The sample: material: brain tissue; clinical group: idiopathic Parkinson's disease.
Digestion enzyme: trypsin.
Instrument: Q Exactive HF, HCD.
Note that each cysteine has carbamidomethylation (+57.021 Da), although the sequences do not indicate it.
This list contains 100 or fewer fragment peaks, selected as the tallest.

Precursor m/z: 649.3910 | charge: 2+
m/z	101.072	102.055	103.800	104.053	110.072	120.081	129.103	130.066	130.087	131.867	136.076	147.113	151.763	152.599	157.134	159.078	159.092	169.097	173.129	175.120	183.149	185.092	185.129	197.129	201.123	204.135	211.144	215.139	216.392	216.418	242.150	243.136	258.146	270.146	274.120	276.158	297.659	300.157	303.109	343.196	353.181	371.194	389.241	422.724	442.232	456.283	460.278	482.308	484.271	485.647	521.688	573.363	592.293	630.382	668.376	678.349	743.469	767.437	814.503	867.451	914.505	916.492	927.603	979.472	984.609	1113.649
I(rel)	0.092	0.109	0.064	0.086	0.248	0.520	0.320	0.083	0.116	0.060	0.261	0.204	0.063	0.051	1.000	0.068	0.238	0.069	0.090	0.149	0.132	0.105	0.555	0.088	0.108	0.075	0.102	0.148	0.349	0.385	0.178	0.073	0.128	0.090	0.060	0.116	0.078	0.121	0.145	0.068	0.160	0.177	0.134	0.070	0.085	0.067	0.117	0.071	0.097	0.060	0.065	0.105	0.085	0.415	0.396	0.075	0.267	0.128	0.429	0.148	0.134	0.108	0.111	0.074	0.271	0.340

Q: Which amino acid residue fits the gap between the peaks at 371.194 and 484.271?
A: Here the gap is 113.077, a match for leucine or isoleucine (L/I) with its residue mass of 113.084.

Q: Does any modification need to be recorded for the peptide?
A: Nope.

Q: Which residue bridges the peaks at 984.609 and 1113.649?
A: The distance between the peaks is 129.040, which fits the residue mass of glutamate (E), 129.043.

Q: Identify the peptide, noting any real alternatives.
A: AIEGLALGLALEK
ID confidence: very high

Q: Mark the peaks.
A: 157.134 a2, 185.129 b2, 814.503 y8, 630.382 y6, 1113.649 y11, 129.103 y1-18, 984.609 y10, 743.469 y7, 147.113 y1, 242.150 int. GLA, 371.194 b4, 353.181 b4-18, 215.139 int. IE-28, 389.241 y3, 258.146 y2-18, 300.157 int. IEG, 460.278 y4, 130.087 y1-17, 276.158 y2, 102.055 E immonium, 573.363 y5, 484.271 b5, 243.136 int. IE, 343.196 a4, 456.283 a5

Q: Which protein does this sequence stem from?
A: Voltage-dependent R-type calcium channel subunit alpha-1E (CACNA1E, Q15878), residues 832 to 844.

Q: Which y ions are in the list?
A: y1, y2, y3, y4, y5, y6, y7, y8, y10 and y11.

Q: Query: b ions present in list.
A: b2, b4 and b5.